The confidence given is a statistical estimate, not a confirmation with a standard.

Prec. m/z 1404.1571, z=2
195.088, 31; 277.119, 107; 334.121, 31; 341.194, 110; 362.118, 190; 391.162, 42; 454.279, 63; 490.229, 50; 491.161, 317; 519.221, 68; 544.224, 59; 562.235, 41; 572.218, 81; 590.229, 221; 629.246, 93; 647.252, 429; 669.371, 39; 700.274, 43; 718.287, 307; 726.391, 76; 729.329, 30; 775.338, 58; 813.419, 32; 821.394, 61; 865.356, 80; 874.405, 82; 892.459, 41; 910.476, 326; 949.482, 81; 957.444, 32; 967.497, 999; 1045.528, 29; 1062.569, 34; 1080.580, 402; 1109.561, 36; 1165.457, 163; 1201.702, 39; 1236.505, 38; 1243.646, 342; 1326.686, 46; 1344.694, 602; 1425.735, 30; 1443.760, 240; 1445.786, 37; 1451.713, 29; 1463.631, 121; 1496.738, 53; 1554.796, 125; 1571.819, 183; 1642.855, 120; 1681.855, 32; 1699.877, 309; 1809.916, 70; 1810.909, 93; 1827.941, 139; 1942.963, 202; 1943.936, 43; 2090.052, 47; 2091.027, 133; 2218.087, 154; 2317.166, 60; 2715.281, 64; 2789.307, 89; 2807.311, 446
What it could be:
1) C[Pyro-carbamidomethyl]AFEVGAFDQGAQVTYLGPSGSQIGHK: more likely than not, 70%
Measured neutral mass: 2806.300 Da
Annotation: GH internal (195.09), FE internal (277.12), a3 (334.12), y3 (341.19), b3 (362.12), FDQ internal (391.16), y4 (454.28), b4 (491.16), a5 (562.24), b5-H2O (572.22), b5 (590.23), b6-H2O (629.25), b6 (647.25), y6 (669.37), b7-H2O (700.27), b7 (718.29), y7 (726.39), y8 (813.42), b8 (865.36), y9-H2O (892.46), y9 (910.48), y10-H2O (949.48), y10 (967.50), y20++ (1045.53), y11-H2O (1062.57), y11 (1080.58), y22++ (1109.56), b11 (1165.46), b12 (1236.51), y12 (1243.65), y13-H2O (1326.69), y13 (1344.69), y14 (1443.76), b14 (1463.63), y15-NH3 (1554.80), y15 (1571.82), y16 (1642.86), y17-H2O (1681.86), y17 (1699.88), y18-H2O (1809.92), y18-NH3 (1810.91), y18 (1827.94), y19 (1942.96), y20 (2090.05), y22 (2218.09), y23 (2317.17), parent (2807.31)

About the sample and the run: Taxon: Enterobacter cloacae. Sample conditions: strain: ATCC 23355; material: cell lysate; extract: streptavidin enrichment of click-labelled proteins. Proteins were subjected to digestion with trypsin. Source instrument: Q Exactive Plus. The software merged each recognised isotope cluster into one peak at charge 1.